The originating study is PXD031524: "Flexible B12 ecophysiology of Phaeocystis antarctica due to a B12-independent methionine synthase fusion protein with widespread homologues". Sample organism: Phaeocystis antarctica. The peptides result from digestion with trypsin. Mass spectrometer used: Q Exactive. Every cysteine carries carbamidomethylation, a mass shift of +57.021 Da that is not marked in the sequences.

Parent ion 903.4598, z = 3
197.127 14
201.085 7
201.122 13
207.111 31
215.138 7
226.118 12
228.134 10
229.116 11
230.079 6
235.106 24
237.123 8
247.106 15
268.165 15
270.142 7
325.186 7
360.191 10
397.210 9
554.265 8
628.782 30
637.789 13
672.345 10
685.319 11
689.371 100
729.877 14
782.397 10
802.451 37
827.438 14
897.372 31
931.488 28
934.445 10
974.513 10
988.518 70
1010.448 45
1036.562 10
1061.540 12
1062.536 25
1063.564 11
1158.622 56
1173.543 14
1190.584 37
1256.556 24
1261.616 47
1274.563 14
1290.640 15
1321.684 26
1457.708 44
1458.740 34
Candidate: FPGM(+15.99)TSPYLYTLYGLGELPQAFAR, very likely, 90%
Chemical formula: C128H186N28O35S; Mass error: +8.1 ppm; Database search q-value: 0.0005; Observed mass: 2707.358 Da; Residues the ladder does not order: F1-S6, P7-Y8, G14-L15, P19-R24
Matched peaks:
197.13,int(TL-H2O)
215.14,int(TL)
226.12,int(PQ)
228.13,int(GLG)
397.21,int(GELP)
672.35,y6-NH3
689.37,y6
802.45,y7
897.37,b8
931.49,y8
988.52,y9
1010.45,b9
1036.56,y18 2+
1158.62,y11
1173.54,b10
1256.56,b11-H2O
1274.56,b11
1321.68,y12
Probable co-eluting peptide: AYLPVAESFGFTSFLR (2+), giving b2 235.11, y7 827.44, y9 1061.54, y10 1190.58, y11 1261.62